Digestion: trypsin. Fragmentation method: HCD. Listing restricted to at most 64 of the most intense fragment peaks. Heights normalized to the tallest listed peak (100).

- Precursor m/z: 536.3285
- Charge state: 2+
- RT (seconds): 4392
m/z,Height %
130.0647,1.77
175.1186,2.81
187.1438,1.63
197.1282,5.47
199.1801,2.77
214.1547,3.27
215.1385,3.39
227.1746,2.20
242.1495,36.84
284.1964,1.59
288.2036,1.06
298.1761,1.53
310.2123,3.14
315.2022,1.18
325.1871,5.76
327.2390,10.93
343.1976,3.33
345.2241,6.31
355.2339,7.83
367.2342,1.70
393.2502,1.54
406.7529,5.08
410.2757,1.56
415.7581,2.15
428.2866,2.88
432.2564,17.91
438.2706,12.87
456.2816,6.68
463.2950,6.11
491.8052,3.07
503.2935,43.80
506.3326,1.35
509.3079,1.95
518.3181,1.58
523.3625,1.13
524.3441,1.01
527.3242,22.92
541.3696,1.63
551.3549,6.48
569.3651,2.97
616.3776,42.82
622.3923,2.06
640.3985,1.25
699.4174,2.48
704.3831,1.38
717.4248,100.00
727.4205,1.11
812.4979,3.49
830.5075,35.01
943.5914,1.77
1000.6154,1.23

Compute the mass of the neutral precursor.
1070.642 Da, which is the difference m/z − 1.00728 multiplied by 2.

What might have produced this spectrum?
AGLLTLASGLR
Probability correct: 99%

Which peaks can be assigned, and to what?
175.1186	y1 +R
288.2036	y2 +L
345.2241	y3 +G
432.2564	y4 +S
503.2935	y5 +A
616.3776	y6 +L
717.4248	y7 +T
830.5075	y8 +L
415.7581	y8 2+
943.5914	y9 +L
1000.6154	y10 +G
242.1495	b3 +AGL
355.2339	b4 +L
456.2816	b5 +T
569.3651	b6 +L
640.3985	b7 +A
699.4174	y7-H2O
812.4979	y8-H2O
406.7529	y8-H2O 2+
463.2950	y9-H2O 2+
491.8052	y10-H2O 2+
438.2706	b5-H2O
551.3549	b6-H2O
622.3923	b7-H2O
214.1547	a3
327.2390	a4
428.2866	a5
541.3696	a6
527.3242	parent-H2O 2+
187.1438	int LT-CO
197.1282	int LT-H2O
199.1801	int LL-CO
215.1385	int LT
227.1746	int LL
284.1964	int GLL